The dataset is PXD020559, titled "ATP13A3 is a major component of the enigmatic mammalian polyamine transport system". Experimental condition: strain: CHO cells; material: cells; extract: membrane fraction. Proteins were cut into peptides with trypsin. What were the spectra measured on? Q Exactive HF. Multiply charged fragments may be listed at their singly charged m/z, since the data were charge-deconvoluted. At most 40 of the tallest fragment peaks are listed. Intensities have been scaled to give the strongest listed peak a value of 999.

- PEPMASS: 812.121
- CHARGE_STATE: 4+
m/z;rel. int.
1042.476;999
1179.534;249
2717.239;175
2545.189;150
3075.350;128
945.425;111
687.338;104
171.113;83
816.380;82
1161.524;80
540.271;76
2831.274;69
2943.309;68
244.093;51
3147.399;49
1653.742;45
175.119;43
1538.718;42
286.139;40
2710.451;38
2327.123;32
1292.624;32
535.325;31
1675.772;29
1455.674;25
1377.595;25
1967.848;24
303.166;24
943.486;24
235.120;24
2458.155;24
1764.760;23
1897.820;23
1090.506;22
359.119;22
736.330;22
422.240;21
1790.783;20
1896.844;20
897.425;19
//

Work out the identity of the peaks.
b2 (171.11), y1 (175.12), HP internal (235.12), DQ internal (244.09), b3 (286.14), DQD internal (359.12), y4 (540.27), y5 (687.34), y6 (816.38), y7 (945.43), y8 (1042.48), y9-18 (1161.52), y9 (1179.53), y10 (1292.62), y11 (1455.67), b17 (1790.78), y19 (2327.12), y20 (2458.16), y21 (2545.19), y23 (2717.24), y25-17 (2943.31), y26 (3075.35)

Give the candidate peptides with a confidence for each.
1) VADQDGDSMATREELTAYLHPEEFPHMR | 99%

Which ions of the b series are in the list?
b2, b3 and b17.

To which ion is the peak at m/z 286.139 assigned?
m/z 286.139 is due to b3, that is, the first 3 residues (VAD), charge 1+.

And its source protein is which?
Reticulocalbin-3 (A0A8C2LGE9), residues 174 to 201; it is shared, with other genes numbering 2.

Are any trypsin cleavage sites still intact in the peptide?
1, after R12.